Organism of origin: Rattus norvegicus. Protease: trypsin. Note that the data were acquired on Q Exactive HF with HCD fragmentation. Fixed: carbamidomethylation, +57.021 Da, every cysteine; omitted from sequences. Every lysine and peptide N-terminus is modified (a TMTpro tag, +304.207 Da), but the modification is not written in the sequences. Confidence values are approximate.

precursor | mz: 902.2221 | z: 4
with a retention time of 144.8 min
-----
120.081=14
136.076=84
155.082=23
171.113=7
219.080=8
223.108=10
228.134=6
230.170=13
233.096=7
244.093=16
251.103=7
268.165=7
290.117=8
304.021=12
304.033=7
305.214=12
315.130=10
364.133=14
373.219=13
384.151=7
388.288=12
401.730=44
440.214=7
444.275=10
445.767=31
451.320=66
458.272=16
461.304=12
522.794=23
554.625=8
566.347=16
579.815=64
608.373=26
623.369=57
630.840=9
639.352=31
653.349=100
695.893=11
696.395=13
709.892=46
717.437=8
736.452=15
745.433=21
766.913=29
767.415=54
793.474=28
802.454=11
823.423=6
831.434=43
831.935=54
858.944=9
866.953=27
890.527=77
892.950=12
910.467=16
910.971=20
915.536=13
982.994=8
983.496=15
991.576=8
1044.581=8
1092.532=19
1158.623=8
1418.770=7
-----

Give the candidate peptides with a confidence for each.
GVFHGIENFINEASYMSILGMTPGLGDK
Certainty: almost certain
Runners-up: none found

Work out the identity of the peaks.
120.081 (imm(F)) | 136.076 (imm(Y)) | 155.082 (PG internal) | 171.113 (GI internal) | 219.080 (MS internal) | 223.108 (SY-CO internal) | 228.134 (IN internal) | 233.096 (MT internal) | 244.093 (EN internal) | 251.103 (SY internal) | 268.165 (PGL internal) | 290.117 (GMT internal) | 305.214 (intact tag) | 315.130 (NEA internal) | 373.219 (b4++) | 401.730 (b5++) | 440.214 (PGLGD internal) | 445.767 (y6++) | 451.320 (y1) | 458.272 (b6++) | 461.304 (b2) | 522.794 (b7++) | 566.347 (y2) | 579.815 (b8++) | 608.373 (b3) | 623.369 (y3) | 653.349 (b9++) | 709.892 (b10++) | 717.437 (a4) | 736.452 (y4) | 745.433 (b4) | 766.913 (b11++) | 793.474 (y5) | 802.454 (b5) | 831.434 (b12++) | 831.935 (b12++ iso1) | 866.953 (b13++) | 890.527 (y6) | 910.467 (b14++) | 910.971 (b14++ iso1) | 915.536 (b6) | 982.994 (b15-H2O++) | 983.496 (b15-NH3++) | 991.576 (y7) | 1044.581 (b7) | 1092.532 (b17-NH3++) | 1158.623 (b8) | 1418.770 (b10)

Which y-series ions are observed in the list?
y1, y2, y3, y4, y5, y6 and y7.

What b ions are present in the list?
b2, b3, b4, b5, b6, b7, b8, b9, b10, b11, b12, b13 and b14.

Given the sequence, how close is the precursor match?
The m/z calculates to 902.2212, so the error is +1.0 ppm.

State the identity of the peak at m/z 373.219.
The ion b4++ gives the peak at m/z 373.219; it corresponds to the first 4 residues (GVFH), charge 2+.